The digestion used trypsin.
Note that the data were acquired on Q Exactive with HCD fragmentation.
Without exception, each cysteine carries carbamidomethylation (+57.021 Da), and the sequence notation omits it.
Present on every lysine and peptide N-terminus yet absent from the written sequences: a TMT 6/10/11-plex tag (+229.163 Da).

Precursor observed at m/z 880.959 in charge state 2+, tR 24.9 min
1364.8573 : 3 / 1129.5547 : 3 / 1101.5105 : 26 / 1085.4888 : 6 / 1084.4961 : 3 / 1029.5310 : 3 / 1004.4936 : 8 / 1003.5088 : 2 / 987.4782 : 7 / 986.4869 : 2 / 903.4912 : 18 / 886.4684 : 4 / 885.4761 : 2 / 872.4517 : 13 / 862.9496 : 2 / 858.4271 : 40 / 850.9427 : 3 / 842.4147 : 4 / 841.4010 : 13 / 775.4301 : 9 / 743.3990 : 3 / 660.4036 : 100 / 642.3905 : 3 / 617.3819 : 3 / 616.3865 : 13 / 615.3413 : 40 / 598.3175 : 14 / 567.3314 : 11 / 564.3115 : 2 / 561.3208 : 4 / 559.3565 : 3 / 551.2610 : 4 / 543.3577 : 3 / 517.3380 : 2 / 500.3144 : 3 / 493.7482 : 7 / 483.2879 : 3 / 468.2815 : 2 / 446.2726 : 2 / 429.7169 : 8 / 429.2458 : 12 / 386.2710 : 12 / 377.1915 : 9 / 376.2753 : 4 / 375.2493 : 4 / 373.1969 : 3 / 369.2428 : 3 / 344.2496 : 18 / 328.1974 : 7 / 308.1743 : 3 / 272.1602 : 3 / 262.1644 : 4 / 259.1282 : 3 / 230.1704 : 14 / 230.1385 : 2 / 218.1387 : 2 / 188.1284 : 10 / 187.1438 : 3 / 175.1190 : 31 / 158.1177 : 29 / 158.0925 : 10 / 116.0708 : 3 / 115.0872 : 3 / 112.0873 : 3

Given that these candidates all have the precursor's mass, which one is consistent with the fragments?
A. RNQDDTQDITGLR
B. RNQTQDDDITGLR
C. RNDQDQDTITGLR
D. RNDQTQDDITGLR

C; RNDQDQDTITGLR. Matched b and y ion counts: 8 for A, 5 for B, 15 for C and 7 for D.

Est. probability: 0.99
Assigned peaks:
* 175.1190 = y1 +R
* 446.2726 = y4 +TGL
* 559.3565 = y5 +I
* 660.4036 = y6 +T
* 775.4301 = y7 +D
* 903.4912 = y8 +Q
* 386.2710 = b1 +R
* 500.3144 = b2 +N
* 615.3413 = b3 +D
* 743.3990 = b4 +Q
* 858.4271 = b5 +D
* 986.4869 = b6 +Q
* 493.7482 = b6^2
* 1101.5105 = b7 +D
* 551.2610 = b7^2
* 158.0925 = y1-17
* 328.1974 = y3-17
* 429.2458 = y4-17
* 642.3905 = y6-18
* 885.4761 = y8-18
* 886.4684 = y8-17
* 1129.5547 = y10-17
* 483.2879 = b2-17
* 598.3175 = b3-17
* 841.4010 = b5-17
* 1084.4961 = b7-17
* 872.4517 = p-17^2
* 272.1602 = int ITG
* 112.0873 = R-17 immonium
* 230.1704 = tag ion